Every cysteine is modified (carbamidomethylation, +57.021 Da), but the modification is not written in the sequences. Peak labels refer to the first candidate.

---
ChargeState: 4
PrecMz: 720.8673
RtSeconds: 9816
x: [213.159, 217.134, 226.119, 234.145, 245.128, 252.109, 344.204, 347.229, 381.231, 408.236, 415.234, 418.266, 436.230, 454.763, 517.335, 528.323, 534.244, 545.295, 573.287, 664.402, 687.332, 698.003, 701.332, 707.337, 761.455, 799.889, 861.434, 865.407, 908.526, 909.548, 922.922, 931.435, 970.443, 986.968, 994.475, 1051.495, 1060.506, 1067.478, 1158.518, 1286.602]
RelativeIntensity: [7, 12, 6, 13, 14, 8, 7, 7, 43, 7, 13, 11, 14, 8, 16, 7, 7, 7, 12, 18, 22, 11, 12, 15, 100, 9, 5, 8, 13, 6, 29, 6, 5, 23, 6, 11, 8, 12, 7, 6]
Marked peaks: 217.134 (internal FP-CO) | 234.145 (y2+) | 245.128 (internal FP) | 252.109 (internal HN) | 347.229 (y3+) | 381.231 (y7++) | 408.236 (a4+) | 415.234 (internal PFVA) | 418.266 (y4+) | 436.230 (b4+) | 454.763 (y8++) | 517.335 (y5+) | 545.295 (a5+) | 573.287 (b5+) | 664.402 (y6+) | 687.332 (b6+) | 707.337 (b18+++) | 761.455 (y7+) | 799.889 (b14++) | 861.434 (y22+++) | 865.407 (b15++) | 908.526 (y8+) | 922.922 (b16++) | 970.443 (b9+) | 986.968 (b17++) | 1051.495 (b18-H2O++) | 1060.506 (b18++)
Plausible peptides:
#1 GQLHHNPGEETRLEMDKFPFVALSK, confident, 99%
Modified residues: none
Error: +0.4 ppm
Explained intensity: 82%
Species: Homo sapiens

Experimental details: Taxon: Homo sapiens. Conditions of this sample: material: high-grade serous ovarian tumour tissue; clinical group: high-grade serous ovarian cancer. The digestion used trypsin. Fragment ions were generated by HCD.